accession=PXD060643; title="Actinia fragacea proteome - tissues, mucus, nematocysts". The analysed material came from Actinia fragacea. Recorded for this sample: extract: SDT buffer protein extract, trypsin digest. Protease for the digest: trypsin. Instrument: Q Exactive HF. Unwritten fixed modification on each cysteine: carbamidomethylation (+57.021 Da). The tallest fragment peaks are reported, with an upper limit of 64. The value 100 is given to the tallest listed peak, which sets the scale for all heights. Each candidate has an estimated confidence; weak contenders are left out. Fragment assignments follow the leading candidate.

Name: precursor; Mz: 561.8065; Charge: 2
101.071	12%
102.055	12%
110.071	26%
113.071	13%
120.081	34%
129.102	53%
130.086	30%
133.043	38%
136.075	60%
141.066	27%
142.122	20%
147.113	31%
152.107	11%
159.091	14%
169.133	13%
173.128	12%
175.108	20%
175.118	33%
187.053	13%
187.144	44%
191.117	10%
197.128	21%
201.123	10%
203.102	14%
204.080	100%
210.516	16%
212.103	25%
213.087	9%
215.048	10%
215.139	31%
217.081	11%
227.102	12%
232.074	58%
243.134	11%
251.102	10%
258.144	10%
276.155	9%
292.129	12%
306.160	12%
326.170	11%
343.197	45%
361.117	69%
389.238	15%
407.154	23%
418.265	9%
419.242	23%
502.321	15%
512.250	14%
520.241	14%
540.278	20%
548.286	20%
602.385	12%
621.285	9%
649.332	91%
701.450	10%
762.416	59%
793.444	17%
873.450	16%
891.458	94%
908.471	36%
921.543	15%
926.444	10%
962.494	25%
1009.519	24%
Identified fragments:
147.113 → y1
276.155 → y2
389.238 → y3
502.321 → y4
793.444 → y6
908.471 → y7
1009.519 → y8
215.139 → b2
621.285 → b5
129.102 → y1-H2O
130.086 → y1-NH3
258.144 → y2-H2O
197.128 → b2-H2O
187.144 → a2
407.154 → int(DYQ)
520.241 → int(DYQL)
101.071 → imm(Q)
102.055 → imm(E)
136.075 → imm(Y)
Possible sequences:
1. LTDYQLLEK [99%]
Modified residues: none
Elemental formula: C51H83N11O17
Intensity explained: 29%
Bond coverage: 7 of 8
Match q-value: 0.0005
Protein match: Uncharacterized protein LOC116295757 isoform X1 (LOC116295757, A0A6P8I410)
Position in protein: 62-70
Precursor neutral mass: 1121.598 Da
Cleavage: one end was not made by the enzyme
Order taken from the database: Y4-Q5